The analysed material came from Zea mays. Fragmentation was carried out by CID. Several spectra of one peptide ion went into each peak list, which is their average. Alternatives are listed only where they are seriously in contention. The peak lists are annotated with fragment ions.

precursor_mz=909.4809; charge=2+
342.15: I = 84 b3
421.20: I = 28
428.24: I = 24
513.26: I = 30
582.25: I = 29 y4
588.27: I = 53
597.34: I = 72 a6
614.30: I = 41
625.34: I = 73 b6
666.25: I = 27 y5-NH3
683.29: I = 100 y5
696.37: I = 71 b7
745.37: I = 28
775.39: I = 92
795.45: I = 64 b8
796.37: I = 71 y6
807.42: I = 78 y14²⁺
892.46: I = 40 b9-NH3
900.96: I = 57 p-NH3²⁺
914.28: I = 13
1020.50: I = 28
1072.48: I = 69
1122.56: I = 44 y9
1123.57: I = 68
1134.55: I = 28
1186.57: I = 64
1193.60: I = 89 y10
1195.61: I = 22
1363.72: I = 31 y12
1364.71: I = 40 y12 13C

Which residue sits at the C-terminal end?
Arginine, symbol R.

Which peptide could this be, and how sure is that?
FGHLGLAVNLITYEDR
Assignment confidence: firm, 99%

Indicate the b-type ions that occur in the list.
b3, b6, b7 and b8.

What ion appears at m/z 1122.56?
The annotation at m/z 1122.56 is y9, which stands for the last 9 residues (VNLITYEDR), charge 1+.